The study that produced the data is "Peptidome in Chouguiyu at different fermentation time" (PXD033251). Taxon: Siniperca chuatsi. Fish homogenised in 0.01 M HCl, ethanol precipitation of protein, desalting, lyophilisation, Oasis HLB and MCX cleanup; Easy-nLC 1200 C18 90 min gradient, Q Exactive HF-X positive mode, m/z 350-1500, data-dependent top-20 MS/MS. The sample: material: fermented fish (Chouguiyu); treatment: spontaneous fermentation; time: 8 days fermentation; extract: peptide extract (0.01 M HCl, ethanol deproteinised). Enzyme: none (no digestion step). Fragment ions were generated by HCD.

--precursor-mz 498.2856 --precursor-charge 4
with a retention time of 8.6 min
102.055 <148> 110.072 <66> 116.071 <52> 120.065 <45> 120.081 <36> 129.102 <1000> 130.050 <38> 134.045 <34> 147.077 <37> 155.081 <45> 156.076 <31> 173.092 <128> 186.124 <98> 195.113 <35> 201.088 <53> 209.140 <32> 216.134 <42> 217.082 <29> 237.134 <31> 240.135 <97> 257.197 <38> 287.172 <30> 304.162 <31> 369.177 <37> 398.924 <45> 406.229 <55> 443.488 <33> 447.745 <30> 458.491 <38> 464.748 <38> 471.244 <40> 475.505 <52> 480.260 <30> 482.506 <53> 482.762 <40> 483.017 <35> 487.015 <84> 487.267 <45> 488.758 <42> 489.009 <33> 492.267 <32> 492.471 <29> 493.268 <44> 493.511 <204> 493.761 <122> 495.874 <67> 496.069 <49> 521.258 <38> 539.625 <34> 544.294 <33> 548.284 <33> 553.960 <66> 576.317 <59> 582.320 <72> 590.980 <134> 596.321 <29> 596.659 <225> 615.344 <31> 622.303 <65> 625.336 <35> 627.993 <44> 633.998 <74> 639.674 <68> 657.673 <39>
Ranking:
1. KLVKKEGGKATVETDTGKT (confidence 60%)
Annotation: 102.06 = y1-H2O+ | 116.07 = y2-NH3++ | 120.07 = y1+ | 287.17 = y3-H2O+ | 406.23 = y4+ | 521.26 = y5+ | 622.30 = y6+